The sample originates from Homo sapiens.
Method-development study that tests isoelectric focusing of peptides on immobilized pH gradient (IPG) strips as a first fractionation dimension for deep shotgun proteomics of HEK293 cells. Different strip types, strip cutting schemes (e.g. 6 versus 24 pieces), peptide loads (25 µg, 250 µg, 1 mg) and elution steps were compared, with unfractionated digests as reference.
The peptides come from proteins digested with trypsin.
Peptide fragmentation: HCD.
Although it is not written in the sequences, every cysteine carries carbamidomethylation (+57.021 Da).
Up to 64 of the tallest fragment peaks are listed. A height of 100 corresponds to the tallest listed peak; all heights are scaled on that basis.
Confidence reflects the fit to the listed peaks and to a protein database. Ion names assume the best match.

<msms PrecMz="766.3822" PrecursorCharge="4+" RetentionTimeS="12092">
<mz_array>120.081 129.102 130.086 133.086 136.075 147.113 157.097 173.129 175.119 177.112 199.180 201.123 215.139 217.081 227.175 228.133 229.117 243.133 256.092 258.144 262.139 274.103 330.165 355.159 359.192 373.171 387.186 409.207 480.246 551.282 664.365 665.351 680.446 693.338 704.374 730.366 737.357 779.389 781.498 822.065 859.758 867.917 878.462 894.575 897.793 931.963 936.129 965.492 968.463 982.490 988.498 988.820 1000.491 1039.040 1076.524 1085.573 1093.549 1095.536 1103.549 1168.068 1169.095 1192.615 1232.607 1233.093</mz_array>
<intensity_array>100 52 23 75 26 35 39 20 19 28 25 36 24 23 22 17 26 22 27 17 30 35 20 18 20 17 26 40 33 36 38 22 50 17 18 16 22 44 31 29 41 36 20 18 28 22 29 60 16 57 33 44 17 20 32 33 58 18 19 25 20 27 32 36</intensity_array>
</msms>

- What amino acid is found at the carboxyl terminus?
  Lysine, i.e. K.

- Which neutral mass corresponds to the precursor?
  First m/z − 1.00728, then × 4: 3061.500 Da.

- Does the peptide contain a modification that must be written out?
  Yes: deamidation on N26.

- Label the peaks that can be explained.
  147.113 y1 +K; 262.139 y2 +N[+0.9840]; 409.207 y3 +F; 480.246 y4 +A; 551.282 y5 +A; 664.365 y6 +I; 779.389 y7 +D; 878.462 y8 +V; 965.492 y9 +S; 1093.549 y10 +Q; 1192.615 y11 +V; 867.917 y15^2; 931.963 y16^2 +K; 982.490 y17^2 +T; 1039.040 y18^2 +I; 1103.549 y19^2 +E; 1168.068 y20^2 +E; 822.065 y21^3 +E; 859.758 y22^3 +L; 157.097 b2 +VG; 258.144 b3 +T; 373.171 b4 +D; 130.086 y1-17; 1076.524 y10-17; 355.159 b4-18; 968.463 b9-18; 129.102 a2; 199.180 internal LL-28; 201.123 internal DL-28; 215.139 internal IT; 217.081 internal TD; 227.175 internal LL; 228.133 internal VQ; 229.117 internal DL; 243.133 internal LE; 256.092 internal GTD-18; 274.103 internal GTD; 330.165 internal TDL; 387.186 internal GTDL; 120.081 imm. F

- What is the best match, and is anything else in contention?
    VGTDLLEEEITKFEEHVQSVDIAAFN[+0.9840]K (very strong, 99%)

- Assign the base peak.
  The peak at m/z 120.081 is imm. F: the immonium ion of phenylalanine.

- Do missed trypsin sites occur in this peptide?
  Yes; the enzyme missed 1, after K12.

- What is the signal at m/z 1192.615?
  m/z 1192.615 represents y11, namely the last 11 residues (VQSVDIAAFNK), charge 1+.